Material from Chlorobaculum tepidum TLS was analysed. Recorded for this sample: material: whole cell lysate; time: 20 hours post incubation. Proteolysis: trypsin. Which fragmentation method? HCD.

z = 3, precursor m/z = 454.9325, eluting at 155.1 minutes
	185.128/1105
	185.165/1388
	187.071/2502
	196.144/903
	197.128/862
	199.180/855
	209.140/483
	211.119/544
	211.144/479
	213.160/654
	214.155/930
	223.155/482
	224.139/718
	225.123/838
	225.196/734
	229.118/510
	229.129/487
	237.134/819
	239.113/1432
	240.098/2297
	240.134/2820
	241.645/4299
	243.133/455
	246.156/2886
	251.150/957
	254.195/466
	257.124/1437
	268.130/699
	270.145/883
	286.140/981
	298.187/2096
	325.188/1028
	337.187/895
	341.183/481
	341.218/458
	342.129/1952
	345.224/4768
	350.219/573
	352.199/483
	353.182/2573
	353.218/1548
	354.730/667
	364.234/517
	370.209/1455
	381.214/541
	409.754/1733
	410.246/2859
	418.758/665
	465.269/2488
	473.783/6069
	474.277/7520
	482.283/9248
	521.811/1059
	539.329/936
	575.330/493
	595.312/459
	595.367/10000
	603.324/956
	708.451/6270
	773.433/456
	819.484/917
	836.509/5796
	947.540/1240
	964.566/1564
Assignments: internal-VI-CO = 185.17, b2 = 187.07, internal-HV-CO = 209.14, internal-VI = 213.16, internal-LH-CO = 223.16, y2-NH3 = 229.13, internal-HV = 237.13, y4^2 = 241.65, y2 = 246.16, internal-LH = 251.15, internal-QQ = 257.12, b3-H2O = 268.13, b3 = 286.14, y5^2 = 298.19, internal-VIQ = 341.22, y3 = 345.22, internal-LHV = 350.22, y6^2 = 354.73, internal-ILH = 364.23, internal-IQQ = 370.21, b4-H2O = 381.21, y7-NH3^2 = 410.25, y7^2 = 418.76, y8-NH3^2 = 474.28, y4 = 482.28, y9^2 = 539.33, y5 = 595.37, y6 = 708.45, y7-NH3 = 819.48, y7 = 836.51, y8-NH3 = 947.54, y8 = 964.57
First choice: EGVIQQILHVAR
Probability correct: 0.99
Formula: C60H103N19O17
Calculated mass: 1361.7779 Da
Error: -1.7 ppm
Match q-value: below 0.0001
Taxon: Chlorobaculum tepidum
Observed mass: 1361.776 Da